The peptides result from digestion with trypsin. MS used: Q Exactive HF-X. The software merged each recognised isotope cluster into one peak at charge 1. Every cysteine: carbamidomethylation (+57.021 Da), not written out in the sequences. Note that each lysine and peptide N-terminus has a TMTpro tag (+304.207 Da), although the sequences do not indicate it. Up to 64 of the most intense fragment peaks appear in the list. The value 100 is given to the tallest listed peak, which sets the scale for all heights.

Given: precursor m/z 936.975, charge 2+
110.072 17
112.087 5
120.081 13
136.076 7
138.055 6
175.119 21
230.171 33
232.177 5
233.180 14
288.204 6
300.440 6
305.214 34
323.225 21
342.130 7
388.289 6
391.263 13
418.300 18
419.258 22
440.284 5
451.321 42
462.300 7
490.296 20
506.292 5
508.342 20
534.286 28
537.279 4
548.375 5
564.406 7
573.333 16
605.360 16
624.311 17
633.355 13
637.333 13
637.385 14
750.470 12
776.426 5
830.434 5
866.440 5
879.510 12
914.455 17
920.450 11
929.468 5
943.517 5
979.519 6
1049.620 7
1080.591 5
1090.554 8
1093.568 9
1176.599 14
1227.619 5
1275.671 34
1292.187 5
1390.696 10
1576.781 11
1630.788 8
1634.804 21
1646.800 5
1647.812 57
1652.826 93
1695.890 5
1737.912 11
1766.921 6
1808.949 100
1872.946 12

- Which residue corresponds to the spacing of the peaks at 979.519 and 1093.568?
  Measured gap 114.049 versus residue mass 114.043: a match to asparagine (N).

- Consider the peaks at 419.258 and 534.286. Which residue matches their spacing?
  Observed difference: 115.028. Matching residue: aspartate (D). Residue mass: 115.027.

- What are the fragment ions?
  y1 +R 175.119, y5 537.279, y6 +S 624.311, y8 +LE 866.440, y9 +L 979.519, y10 +N 1093.568, b1 +N 419.258, b2 +D 534.286, b3 +V 633.355, y11-CH4SO 1176.599, y12-CH4SO 1275.671, b5-CH4SO 830.434, b6-CH4SO 943.517, b10-NH3 1390.696, a1 391.263, a2 506.292, a3 605.360, parent 1872.946, imm(R-NH3) 112.087, imm(F) 120.081, intact tag 305.214

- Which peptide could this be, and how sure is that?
  NDVM(ox)NLLESAGFSR
How sure: 0.99
Lower-ranked matches: n/a

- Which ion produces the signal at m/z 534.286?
  At m/z 534.286: b2, corresponding to the first 2 residues (ND), charge 1+.

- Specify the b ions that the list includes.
  b1, b2 and b3.

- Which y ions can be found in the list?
  y1, y5, y6, y8, y9 and y10.

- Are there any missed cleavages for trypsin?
  None.